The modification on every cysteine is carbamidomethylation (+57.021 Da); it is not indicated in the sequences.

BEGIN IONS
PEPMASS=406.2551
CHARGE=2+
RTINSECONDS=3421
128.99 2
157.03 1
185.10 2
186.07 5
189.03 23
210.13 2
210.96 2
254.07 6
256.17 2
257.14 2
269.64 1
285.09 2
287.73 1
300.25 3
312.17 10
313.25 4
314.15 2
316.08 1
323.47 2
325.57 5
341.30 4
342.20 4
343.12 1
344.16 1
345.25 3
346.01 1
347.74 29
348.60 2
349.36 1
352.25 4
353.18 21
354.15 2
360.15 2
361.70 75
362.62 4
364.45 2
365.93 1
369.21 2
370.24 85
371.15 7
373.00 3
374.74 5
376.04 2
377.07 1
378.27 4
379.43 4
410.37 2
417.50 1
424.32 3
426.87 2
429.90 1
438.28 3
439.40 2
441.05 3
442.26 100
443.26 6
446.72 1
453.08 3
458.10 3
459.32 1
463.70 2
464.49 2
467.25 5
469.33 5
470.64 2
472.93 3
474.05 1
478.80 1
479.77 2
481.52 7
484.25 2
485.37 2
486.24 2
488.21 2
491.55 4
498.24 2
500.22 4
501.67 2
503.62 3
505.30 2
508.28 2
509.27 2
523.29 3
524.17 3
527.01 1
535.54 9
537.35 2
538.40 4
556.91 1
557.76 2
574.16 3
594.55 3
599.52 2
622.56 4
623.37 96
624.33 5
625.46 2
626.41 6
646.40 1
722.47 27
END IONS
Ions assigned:
mz,ion
186.07,b2
189.03,y2
312.17,b7 2+
345.25,y4
352.25,b4-H2O
353.18,b4-NH3
354.15,b4-NH3 M+1
361.70,b8 2+
370.24,b4
371.15,b4 M+1
442.26,y5
443.26,y5 M+1
467.25,b5
623.37,b7
624.33,b7 M+1
626.41,y7
722.47,b8
Best hit: GKALPGVVA
Confidence: 99%
Close rivals: none close
Theoretical neutral mass: 810.4963 Da; Bonds covered: 5 of 8; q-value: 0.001; Protein: Phosphoglycerate kinase (pgk1, O60101); Protein positions: 402-410; Organism: Schizosaccharomyces pombe; Residues the ladder does not order: G1-K2, A3-L4, G6-V7

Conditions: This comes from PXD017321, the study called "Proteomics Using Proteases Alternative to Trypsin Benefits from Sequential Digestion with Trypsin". Sample source (organism): Schizosaccharomyces pombe OY26. Conditions of this sample: strain: oy26; material: whole cell lysate; extract: in-gel digest with GluC. The protein sample was treated with Glu-C for digestion. Instrument and fragmentation method: LTQ Orbitrap Elite, CID. The fragment scans are low resolution (about ±0.5 m/z).